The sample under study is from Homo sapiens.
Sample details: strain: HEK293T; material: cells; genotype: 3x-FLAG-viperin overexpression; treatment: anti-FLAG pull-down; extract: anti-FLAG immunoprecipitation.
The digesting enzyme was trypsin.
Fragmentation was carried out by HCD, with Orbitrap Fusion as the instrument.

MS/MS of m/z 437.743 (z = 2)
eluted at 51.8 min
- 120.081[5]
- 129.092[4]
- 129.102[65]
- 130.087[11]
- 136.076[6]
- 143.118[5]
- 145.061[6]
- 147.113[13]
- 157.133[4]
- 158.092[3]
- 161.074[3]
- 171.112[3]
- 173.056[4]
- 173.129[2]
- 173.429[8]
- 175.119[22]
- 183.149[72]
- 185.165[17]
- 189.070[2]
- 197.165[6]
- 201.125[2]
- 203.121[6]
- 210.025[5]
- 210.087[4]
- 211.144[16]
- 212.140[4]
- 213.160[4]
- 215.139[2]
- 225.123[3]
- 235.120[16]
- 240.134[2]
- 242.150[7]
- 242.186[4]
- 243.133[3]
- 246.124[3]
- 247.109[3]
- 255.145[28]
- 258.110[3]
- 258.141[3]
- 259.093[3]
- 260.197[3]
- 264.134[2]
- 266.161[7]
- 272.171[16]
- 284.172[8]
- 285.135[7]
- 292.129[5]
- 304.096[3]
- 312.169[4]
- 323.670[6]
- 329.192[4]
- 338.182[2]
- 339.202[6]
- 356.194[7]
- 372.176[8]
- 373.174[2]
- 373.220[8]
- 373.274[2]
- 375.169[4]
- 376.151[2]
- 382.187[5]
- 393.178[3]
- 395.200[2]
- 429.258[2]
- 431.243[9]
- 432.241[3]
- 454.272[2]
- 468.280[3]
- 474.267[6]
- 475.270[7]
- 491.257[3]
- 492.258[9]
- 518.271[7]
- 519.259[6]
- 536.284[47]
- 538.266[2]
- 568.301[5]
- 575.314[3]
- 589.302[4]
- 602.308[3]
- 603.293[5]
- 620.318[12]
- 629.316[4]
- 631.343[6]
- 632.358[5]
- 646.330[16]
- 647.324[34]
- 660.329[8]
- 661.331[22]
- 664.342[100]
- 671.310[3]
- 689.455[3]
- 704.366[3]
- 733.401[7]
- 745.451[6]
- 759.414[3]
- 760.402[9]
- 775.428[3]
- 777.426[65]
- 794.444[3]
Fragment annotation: y1 = 175.119 | y2 = 272.171 | y3 = 373.220 | y4 = 536.284 | y5 = 664.342 | y6 = 777.426 | b2 = 211.144 | b3 = 339.202 | y1-NH3 = 158.092 | y2-NH3 = 255.145 | y3-NH3 = 356.194 | y4-H2O = 518.271 | y4-NH3 = 519.259 | y5-H2O = 646.330 | y5-H2O 2+ = 323.670 | y6-H2O = 759.414 | y6-NH3 = 760.402 | a2 = 183.149 | int. LQ = 242.150 | int. QY-CO = 264.134 | int. QY = 292.129 | int. QYT-H2O = 375.169 | int. QYT = 393.178 | Y immonium = 136.076
Likeliest peptide: PLQYTPR
Certainty: 99%
Modifications: none | Monoisotopic mass: 873.4709 Da | Share of listed intensity explained: 49% | Cleavages seen: 6 of 6 | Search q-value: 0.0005 | Observed mass: 873.471 Da | Cleavage: one end was not made by the enzyme